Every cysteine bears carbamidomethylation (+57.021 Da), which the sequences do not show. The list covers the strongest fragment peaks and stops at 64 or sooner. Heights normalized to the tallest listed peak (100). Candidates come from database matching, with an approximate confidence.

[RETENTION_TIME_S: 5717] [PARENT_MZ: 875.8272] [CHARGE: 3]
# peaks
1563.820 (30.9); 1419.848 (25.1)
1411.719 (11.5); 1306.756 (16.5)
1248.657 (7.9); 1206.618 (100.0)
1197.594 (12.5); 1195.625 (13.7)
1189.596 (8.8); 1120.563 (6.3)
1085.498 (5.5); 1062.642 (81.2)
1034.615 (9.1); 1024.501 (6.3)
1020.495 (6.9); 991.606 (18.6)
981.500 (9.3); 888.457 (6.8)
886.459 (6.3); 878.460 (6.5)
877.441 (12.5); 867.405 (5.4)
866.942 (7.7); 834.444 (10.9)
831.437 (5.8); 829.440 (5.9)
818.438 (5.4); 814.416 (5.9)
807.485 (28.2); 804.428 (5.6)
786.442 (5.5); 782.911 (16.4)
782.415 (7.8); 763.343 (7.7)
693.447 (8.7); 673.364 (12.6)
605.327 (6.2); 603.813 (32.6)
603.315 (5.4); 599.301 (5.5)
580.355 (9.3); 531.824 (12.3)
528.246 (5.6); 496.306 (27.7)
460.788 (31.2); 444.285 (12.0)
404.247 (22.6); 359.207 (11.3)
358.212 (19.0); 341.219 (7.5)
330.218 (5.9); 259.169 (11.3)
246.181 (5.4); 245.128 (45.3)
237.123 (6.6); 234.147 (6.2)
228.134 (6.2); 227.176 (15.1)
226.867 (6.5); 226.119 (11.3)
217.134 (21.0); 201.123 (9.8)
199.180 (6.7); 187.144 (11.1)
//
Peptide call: NRPVLINLAAPFIPQFFNEPLSK, probability 99%
Calculated monoisotopic mass: 2624.4479 Da; Explained intensity: 71%; Cleavages seen: 12 of 22; From protein: Adenosine kinase (WBGene00105279, A0A2A6BYW2); Taxon: Pristionchus pacificus
Assigned peaks:
y10 1206.62
b10 1062.64
internal PF 245.13
y10^2 603.81
b8^2 460.79
y13 1563.82
b7 807.49
b9^2 496.31
b13 1419.85
b7^2 404.25
internal PF-28 217.13
internal PFI 358.21
b9 991.61
b12 1306.76
internal LI 227.18
b10^2 531.82
y4 444.29
internal PQ 226.12
y7 834.44
internal LS 201.12
y8 981.50
b5 580.36
y10-17 1189.60
b6 693.45
y13^2 782.42
internal PQFFNE 763.34
internal LIN 341.22
internal LI-28 199.18
y2 234.15
internal IN 228.13

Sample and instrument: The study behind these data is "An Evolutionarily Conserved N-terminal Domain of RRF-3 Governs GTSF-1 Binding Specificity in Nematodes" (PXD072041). Organisms in this study: Caenorhabditis briggsae and Pristionchus pacificus. Sample details: material: whole animals (gravid adults); genotype: wild type; treatment: IgG control (rabbit IgG); time: adult; extract: immunoprecipitation. Proteolysis was carried out with trypsin. MS2 spectra: HCD, acquired on Q Exactive Plus.